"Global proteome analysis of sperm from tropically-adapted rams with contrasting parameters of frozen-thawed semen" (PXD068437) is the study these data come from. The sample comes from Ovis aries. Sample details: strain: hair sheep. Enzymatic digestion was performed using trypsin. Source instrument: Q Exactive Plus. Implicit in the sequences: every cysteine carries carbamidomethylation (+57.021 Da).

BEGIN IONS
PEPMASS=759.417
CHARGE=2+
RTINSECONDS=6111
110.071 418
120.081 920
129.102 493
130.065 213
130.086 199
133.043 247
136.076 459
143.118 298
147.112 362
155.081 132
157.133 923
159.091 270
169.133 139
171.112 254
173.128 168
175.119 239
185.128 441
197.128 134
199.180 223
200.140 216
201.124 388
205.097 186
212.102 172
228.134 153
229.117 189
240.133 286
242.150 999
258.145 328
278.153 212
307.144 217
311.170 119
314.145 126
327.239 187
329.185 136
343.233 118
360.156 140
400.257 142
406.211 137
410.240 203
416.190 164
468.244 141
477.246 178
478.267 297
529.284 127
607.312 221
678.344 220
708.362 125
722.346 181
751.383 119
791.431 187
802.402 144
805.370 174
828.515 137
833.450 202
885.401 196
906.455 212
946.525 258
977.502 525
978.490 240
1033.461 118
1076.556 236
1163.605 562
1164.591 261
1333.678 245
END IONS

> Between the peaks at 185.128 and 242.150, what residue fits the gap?
The peaks are 57.022 apart, matching glycine (G) with residue mass 57.021.

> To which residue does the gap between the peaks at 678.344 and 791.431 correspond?
For a gap of 113.087, the match is leucine or isoleucine (L/I), with residue mass 113.084.

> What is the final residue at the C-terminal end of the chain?
Lysine (K).

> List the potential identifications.
AIGLSVADLAESIMK
Conf.: 99%
Could also be: -

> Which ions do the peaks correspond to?
* 129.10 = y1-H2O
* 130.09 = y1-NH3
* 147.11 = y1
* 157.13 = a2
* 185.13 = b2
* 240.13 = int(GLS-H2O)
* 242.15 = b3
* 258.15 = int(GLS)
* 278.15 = y2
* 478.27 = y4
* 607.31 = y5
* 678.34 = y6
* 791.43 = y7
* 906.46 = y8
* 977.50 = y9
* 1076.56 = y10
* 1163.61 = y11
* 1333.68 = y13

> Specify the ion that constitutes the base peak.
The peak at m/z 242.150 is assigned to b3, which represents the first 3 residues (AIG), charge 1+.

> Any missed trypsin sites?
The peptide contains none.